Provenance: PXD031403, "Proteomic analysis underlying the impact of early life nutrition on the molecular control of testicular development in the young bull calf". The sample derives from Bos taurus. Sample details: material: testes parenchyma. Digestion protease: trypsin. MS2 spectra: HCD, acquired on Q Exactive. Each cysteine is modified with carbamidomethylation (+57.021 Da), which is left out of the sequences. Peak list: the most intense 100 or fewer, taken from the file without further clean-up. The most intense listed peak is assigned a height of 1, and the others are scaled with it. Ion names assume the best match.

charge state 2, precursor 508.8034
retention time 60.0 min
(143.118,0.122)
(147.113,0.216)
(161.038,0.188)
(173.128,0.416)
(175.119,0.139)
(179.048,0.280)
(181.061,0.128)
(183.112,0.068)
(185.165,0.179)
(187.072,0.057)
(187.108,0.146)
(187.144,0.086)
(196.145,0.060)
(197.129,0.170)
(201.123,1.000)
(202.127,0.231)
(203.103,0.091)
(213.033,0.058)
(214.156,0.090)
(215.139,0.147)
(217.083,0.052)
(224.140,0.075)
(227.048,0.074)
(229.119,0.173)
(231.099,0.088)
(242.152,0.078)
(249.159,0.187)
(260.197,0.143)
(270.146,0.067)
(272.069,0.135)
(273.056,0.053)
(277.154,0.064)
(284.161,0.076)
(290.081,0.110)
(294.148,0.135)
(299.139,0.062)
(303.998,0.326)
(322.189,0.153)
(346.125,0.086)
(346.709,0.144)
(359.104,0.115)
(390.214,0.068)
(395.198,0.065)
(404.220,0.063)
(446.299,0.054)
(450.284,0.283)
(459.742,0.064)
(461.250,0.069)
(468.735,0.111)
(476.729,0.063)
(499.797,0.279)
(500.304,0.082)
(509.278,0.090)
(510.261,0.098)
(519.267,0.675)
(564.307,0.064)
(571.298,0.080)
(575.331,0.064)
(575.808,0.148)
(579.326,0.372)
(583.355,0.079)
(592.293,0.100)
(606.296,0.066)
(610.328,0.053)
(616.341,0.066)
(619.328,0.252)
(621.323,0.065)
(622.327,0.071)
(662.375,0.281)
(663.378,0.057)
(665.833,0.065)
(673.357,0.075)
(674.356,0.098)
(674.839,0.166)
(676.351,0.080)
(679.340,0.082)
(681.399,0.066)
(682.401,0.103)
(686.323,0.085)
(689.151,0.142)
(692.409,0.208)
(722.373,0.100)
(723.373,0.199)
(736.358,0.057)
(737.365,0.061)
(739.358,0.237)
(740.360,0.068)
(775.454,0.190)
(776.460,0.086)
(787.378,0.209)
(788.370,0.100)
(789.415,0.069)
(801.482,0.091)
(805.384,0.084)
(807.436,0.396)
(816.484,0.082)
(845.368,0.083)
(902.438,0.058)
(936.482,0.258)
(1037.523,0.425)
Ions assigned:
  147.113 y1
  260.197 y2
  446.299 y4
  575.331 y5
  662.375 y6
  775.454 y7
  242.152 b2
  571.298 b5
  215.139 y4-NH3^2+
  224.140 b2-H2O
  214.156 a2
  499.797 parent-H2O^2+
  663.378 y6 iso1
  776.460 y7 iso1
Potential peptides: {"QLLSESVLK": "fairly high"}
Calculated mass: 1015.5914 Da | Mass error: +0.9 ppm | Bonds covered: 6 of 8 | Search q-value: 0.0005 | Source protein: Transcription elongation factor, mitochondrial (TEFM, A6QPR9) | Position in protein: 302-310 | Observed mass: 1015.592 Da | Residues whose order the peaks leave open: Q1-L2, S6-V7